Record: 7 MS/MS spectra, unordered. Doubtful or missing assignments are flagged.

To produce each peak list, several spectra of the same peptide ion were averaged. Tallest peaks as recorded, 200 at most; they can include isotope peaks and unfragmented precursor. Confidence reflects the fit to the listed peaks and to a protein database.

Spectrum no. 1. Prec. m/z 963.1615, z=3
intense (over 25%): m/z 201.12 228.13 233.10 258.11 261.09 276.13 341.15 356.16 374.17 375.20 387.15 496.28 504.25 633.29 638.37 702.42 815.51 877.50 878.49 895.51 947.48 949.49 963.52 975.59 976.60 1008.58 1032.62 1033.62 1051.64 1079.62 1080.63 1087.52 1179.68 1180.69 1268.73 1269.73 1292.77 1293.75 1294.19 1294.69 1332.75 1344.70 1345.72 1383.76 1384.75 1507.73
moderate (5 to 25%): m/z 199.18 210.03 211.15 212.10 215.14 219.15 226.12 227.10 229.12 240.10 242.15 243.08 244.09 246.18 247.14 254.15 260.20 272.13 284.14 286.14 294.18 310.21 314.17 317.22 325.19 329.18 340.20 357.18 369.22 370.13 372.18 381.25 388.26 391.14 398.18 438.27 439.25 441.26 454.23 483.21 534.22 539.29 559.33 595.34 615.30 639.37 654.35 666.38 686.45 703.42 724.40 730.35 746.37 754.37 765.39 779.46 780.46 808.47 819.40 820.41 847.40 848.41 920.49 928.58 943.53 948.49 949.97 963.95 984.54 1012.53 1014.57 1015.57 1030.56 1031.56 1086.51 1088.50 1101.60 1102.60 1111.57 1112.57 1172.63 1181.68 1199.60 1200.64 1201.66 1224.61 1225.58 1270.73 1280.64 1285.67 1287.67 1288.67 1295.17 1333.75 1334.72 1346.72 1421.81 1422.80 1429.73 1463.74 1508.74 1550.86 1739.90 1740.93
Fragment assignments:
| m/z | ion |
|---|---|
| 294.18 | y2 +FK |
| 496.28 | y4 +TT |
| 595.34 | y5 +V |
| 666.38 | y6 +A |
| 779.46 | y7 +L |
| 975.59 | y9 +PV |
| 1032.62 | y10 +G |
| 1179.68 | y11 +F |
| 1292.77 | y12 +I |
| 1421.81 | y13 +E |
| 1550.86 | y14 +E |
| 1285.67 | y22 2+ |
| 1111.57 | b19 2+ |
| 325.19 | y6-NH3 2+ |
| 638.37 | y12-NH3 2+ |
| 254.15 | GPV internal |
| 310.21 | PVL internal |
| 372.18 | EEI internal |
| 375.20 | VFQ internal |
| 381.25 | PVLA internal |
| 387.15 | QEE internal |
| 504.25 | VFQE internal |
| 534.22 | FQEE internal |
| 780.46 | y7 M+1 |
| 976.60 | y9 M+1 |
| 1033.62 | y10 M+1 |
| 1180.69 | y11 M+1 |
| 1181.68 | y11 M+2 |
| 1422.80 | y13 M+1 |
Peptide call: LFGQN(+0.98)N(+0.98)MRVFQEEIFGPVLAVTTFK (95%)

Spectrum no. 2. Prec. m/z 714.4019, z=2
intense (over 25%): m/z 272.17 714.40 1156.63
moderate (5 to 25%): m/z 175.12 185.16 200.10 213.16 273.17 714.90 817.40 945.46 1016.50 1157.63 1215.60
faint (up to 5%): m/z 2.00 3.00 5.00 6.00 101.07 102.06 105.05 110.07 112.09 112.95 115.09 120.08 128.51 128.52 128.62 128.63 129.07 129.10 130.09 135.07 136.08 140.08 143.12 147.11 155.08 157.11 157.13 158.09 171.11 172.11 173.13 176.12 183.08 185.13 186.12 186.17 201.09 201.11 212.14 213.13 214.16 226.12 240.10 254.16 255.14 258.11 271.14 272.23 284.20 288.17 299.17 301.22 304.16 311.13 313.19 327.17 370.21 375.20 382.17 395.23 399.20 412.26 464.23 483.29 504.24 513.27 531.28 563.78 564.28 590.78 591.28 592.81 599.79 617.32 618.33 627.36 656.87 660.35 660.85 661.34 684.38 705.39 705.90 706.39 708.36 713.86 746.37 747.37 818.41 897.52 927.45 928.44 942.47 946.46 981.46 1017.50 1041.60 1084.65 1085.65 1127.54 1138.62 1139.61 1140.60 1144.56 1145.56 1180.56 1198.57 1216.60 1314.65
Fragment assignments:
| m/z | ion |
|---|---|
| 175.12 | y1 +R |
| 272.17 | y2 +P |
| 897.52 | y8 |
| 531.28 | b5 |
| 1041.60 | b10 |
| 1156.63 | b11 +D |
| 627.36 | b12 2+ +P |
| 157.11 | y1-H2O |
| 158.09 | y1-NH3 |
| 254.16 | y2-H2O |
| 255.14 | y2-NH3 |
| 327.17 | y6-H2O 2+ |
| 513.27 | b5-H2O |
| 370.21 | b7-H2O 2+ |
| 1138.62 | b11-H2O |
| 1139.61 | b11-NH3 |
| 301.22 | a3 |
| 705.39 | parent-H2O 2+ |
| 705.90 | parent-NH3 2+ |
| 714.40 | parent 2+ |
| 101.07 | AG-CO internal |
| 129.07 | AG internal |
| 157.13 | IA-CO internal |
| 185.13 | IA internal |
| 112.09 | imm R-NH3 |
| 176.12 | y1 M+1 |
| 273.17 | y2 M+1 |
| 706.39 | parent-NH3 2+ M+1 |
| 714.90 | parent 2+ M+1 |
| 1140.60 | b11-NH3 M+1 |
| 1157.63 | b11 M+1 |
Peptide call: KSISDIIAGRDPR (60%)

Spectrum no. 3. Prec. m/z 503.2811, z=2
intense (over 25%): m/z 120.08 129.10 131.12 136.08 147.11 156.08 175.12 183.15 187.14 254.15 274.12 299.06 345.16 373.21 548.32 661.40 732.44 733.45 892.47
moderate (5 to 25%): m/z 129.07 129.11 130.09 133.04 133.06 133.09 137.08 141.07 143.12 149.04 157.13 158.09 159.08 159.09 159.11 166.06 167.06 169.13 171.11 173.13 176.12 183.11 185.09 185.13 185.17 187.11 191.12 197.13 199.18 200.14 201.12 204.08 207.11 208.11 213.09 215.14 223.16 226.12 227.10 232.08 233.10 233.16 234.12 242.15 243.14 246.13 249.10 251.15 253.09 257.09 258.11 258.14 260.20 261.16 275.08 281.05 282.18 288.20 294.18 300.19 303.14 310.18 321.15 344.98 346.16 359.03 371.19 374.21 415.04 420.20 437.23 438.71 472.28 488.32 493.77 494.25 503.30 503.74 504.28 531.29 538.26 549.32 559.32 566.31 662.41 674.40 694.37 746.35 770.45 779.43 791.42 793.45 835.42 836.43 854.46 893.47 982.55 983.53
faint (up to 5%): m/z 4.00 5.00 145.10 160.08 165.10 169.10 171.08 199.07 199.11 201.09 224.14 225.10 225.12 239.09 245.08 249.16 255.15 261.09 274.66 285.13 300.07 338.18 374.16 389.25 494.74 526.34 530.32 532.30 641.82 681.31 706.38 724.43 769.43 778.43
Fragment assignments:
| m/z | ion |
|---|---|
| 175.12 | y1 +R |
| 338.18 | y2 +Y |
| 548.32 | y4 +PL |
| 274.66 | y4 2+ |
| 661.40 | y5 +L |
| 732.44 | y6 +A |
| 892.47 | y7 +C(+57.02) |
| 274.12 | b2 +LC(+57.02) |
| 345.16 | b3 +A |
| 158.09 | y1-NH3 |
| 321.15 | y2-NH3 |
| 531.29 | y4-NH3 |
| 246.13 | a2 |
| 282.18 | ALP internal |
| 374.21 | PLY internal |
| 129.11 | imm R |
| 133.04 | imm C(cam) |
| 136.08 | imm Y |
| 137.08 | imm Y M+1 |
| 176.12 | y1 M+1 |
| 346.16 | b3 M+1 |
| 532.30 | y4-NH3 M+1 |
| 549.32 | y4 M+1 |
| 662.41 | y5 M+1 |
| 733.45 | y6 M+1 |
| 893.47 | y7 M+1 |
Peptide call: LC(+57.02)ALPLYR (99%)

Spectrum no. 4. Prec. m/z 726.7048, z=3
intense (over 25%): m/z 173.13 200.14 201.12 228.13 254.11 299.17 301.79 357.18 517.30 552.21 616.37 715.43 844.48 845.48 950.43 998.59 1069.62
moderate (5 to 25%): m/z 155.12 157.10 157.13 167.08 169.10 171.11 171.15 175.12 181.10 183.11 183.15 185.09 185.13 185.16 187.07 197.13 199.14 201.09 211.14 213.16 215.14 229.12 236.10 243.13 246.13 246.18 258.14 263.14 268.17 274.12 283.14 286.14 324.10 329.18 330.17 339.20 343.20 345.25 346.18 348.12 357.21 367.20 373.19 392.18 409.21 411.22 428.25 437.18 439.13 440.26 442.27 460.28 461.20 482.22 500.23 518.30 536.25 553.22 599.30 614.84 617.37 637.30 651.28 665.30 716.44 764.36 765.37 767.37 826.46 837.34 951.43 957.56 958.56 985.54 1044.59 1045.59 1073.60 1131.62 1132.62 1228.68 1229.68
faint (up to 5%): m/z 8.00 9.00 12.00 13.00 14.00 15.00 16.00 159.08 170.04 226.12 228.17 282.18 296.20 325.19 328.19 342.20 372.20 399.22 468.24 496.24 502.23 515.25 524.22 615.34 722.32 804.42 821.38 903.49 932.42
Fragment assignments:
| m/z | ion |
|---|---|
| 246.18 | y2 +VK |
| 345.25 | y3 +V |
| 173.13 | y3 2+ |
| 460.28 | y4 +D |
| 517.30 | y5 +G |
| 616.37 | y6 +V |
| 715.43 | y7 +V |
| 844.48 | y8 +E |
| 957.56 | y9 +I |
| 1044.59 | y10 +S |
| 1131.62 | y11 +S |
| 1228.68 | y12 +P |
| 614.84 | y12 2+ |
| 229.12 | b2 +LD |
| 392.18 | b3 +Y |
| 552.21 | b4 +C(+57.02) |
| 665.30 | b5 +L |
| 764.36 | b6 +V |
| 821.38 | b7 +G |
| 950.43 | b8 +E |
| 228.17 | y2-H2O |
| 442.27 | y4-H2O |
| 826.46 | y8-H2O |
| 932.42 | b8-H2O |
| 201.12 | a2 |
| 524.22 | a4 |
| 637.30 | a5 |
| 157.10 | VG internal |
| 159.08 | GE-CO internal |
| 167.08 | PS-H2O internal |
| 171.15 | VV-CO internal |
| 185.09 | PS internal |
| 185.16 | LV-CO internal |
| 187.07 | GE internal |
| 199.14 | VV internal |
| 213.16 | LV internal |
| 215.14 | IE-CO internal |
| 243.13 | IE internal |
| 246.13 | C(+57.02)L-CO internal |
| 274.12 | C(+57.02)L internal |
| 286.14 | VGE internal |
| 324.10 | YC(+57.02) internal |
| 328.19 | EVV internal |
| 330.17 | SIE internal |
| 342.20 | IEV internal |
| 373.19 | C(+57.02)LV internal |
| 399.22 | LVGE internal |
| 437.18 | YC(+57.02)L internal |
| 439.13 | DYC(+57.02) internal |
| 536.25 | YC(+57.02)LV internal |
| 518.30 | y5 M+1 |
| 553.22 | b4 M+1 |
| 615.34 | y12 2+ M+1 |
| 617.37 | y6 M+1 |
| 716.44 | y7 M+1 |
| 765.37 | b6 M+1 |
| 845.48 | y8 M+1 |
| 951.43 | b8 M+1 |
| 958.56 | y9 M+1 |
| 1045.59 | y10 M+1 |
| 1132.62 | y11 M+1 |
| 1229.68 | y12 M+1 |
Peptide call: LDYC(+57.02)LVGEPSSIEVVGDVVK (99%)

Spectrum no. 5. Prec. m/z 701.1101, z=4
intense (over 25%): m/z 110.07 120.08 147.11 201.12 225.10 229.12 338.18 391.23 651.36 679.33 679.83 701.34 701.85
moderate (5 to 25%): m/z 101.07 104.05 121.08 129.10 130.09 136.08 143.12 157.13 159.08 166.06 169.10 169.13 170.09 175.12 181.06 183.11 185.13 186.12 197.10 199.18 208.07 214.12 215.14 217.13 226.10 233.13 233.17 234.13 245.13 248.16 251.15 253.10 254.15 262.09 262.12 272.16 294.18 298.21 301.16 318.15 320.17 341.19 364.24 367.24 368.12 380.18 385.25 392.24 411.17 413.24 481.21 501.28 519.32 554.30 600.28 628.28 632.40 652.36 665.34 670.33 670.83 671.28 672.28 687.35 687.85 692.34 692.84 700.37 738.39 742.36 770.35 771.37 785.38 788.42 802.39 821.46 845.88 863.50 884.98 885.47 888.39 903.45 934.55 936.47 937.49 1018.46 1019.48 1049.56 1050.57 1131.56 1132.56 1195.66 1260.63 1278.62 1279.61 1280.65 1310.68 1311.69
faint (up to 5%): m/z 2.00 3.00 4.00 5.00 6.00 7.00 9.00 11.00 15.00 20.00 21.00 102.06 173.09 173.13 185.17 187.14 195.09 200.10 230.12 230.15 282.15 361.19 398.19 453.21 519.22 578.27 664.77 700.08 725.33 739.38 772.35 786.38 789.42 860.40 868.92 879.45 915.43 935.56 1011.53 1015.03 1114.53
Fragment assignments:
| m/z | ion |
|---|---|
| 147.11 | y1 +K |
| 294.18 | y2 +F |
| 391.23 | y3 +P |
| 554.30 | y4 +Y |
| 651.36 | y5 +P |
| 788.42 | y6 +H |
| 903.45 | y7 +D |
| 1018.46 | y8 +D |
| 1131.56 | y9 +L |
| 1278.62 | y10 +F |
| 229.12 | b2 +LD |
| 413.24 | b4 +AL |
| 863.50 | b8 |
| 1049.56 | b10 +GE |
| 129.10 | y1-H2O |
| 130.09 | y1-NH3 |
| 771.37 | y6-NH3 |
| 1114.53 | y9-NH3 |
| 1260.63 | y10-H2O |
| 282.15 | b3-H2O |
| 201.12 | a2 |
| 272.16 | a3 |
| 385.25 | a4 |
| 298.21 | ALL internal |
| 320.17 | IHS-H2O internal |
| 338.18 | IHS internal |
| 364.24 | LIH internal |
| 368.12 | DDH internal |
| 398.19 | HPY internal |
| 411.17 | HSGE internal |
| 481.21 | LDDH internal |
| 102.06 | imm E |
| 110.07 | imm H |
| 120.08 | imm F |
| 136.08 | imm Y |
| 121.08 | imm F M+1 |
| 230.12 | b2 M+1 |
| 392.24 | y3 M+1 |
| 652.36 | y5 M+1 |
| 789.42 | y6 M+1 |
| 1019.48 | y8 M+1 |
| 1050.57 | b10 M+1 |
| 1132.56 | y9 M+1 |
| 1279.61 | y10 M+1 |
Peptide call: LDALLIHSGELFN(+0.98)VFLDDHPYPFK (99%)

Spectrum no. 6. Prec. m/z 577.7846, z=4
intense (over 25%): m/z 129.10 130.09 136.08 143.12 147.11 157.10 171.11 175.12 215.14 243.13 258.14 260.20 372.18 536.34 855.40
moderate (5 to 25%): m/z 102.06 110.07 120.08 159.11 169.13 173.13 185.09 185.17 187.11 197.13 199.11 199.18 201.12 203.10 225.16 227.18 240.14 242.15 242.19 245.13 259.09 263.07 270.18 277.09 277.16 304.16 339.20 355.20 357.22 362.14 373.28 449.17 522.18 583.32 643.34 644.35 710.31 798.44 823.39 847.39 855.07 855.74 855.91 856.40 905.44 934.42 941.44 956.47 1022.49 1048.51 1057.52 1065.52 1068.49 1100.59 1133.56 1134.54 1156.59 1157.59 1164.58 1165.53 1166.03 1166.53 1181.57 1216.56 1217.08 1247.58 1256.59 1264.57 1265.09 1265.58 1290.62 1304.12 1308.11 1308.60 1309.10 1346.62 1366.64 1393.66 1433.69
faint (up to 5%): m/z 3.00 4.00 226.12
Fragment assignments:
| m/z | ion |
|---|---|
| 147.11 | y1 +K |
| 260.20 | y2 +L |
| 373.28 | y3 +L |
| 536.34 | y4 +Y |
| 798.44 | y6 +FD |
| 1057.52 | y9 +SGD |
| 1156.59 | y10 +V |
| 243.13 | b2 +LE |
| 372.18 | b3 +E |
| 129.10 | y1-H2O |
| 130.09 | y1-NH3 |
| 242.19 | y2-H2O |
| 215.14 | a2 |
| 357.22 | LVSG internal |
| 102.06 | imm E |
| 110.07 | imm H |
| 120.08 | imm F |
| 136.08 | imm Y |
| 1157.59 | y10 M+1 |
Peptide call: LEEIQEC(+57.02)HLVSGDFDYLLK (99%)

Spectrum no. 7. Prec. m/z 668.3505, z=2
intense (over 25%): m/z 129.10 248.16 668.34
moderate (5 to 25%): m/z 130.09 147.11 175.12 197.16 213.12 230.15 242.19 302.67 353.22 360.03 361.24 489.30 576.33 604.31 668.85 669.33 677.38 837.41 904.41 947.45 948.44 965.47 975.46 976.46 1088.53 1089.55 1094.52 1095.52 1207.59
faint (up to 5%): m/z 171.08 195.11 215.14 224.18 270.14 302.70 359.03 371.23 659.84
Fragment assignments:
| m/z | ion |
|---|---|
| 147.11 | y1 +K |
| 248.16 | y2 +T |
| 361.24 | y3 +I |
| 489.30 | y5 +GA |
| 576.33 | y6 +S |
| 677.38 | y7 +T |
| 837.41 | y8 +C(+57.02) |
| 965.47 | y9 +Q |
| 1094.52 | y10 +E |
| 1207.59 | y11 +L |
| 604.31 | y11 2+ |
| 242.19 | b2 +KL |
| 371.23 | b3 +E |
| 904.41 | b8 |
| 975.46 | b9 +A |
| 1088.53 | b10 +I |
| 129.10 | y1-H2O |
| 130.09 | y1-NH3 |
| 230.15 | y2-H2O |
| 947.45 | y9-H2O |
| 948.44 | y9-NH3 |
| 224.18 | b2-H2O |
| 353.22 | b3-H2O |
| 659.84 | parent-NH3 2+ |
| 668.34 | parent 2+ |
| 215.14 | IT internal |
| 668.85 | parent 2+ M+1 |
| 976.46 | b9 M+1 |
| 1089.55 | b10 M+1 |
| 1095.52 | y10 M+1 |
Peptide call: KLEQC(+57.02)TSGAITK (99%)

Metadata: Sample organism: Escherichia coli. Note that fragmentation was by HCD.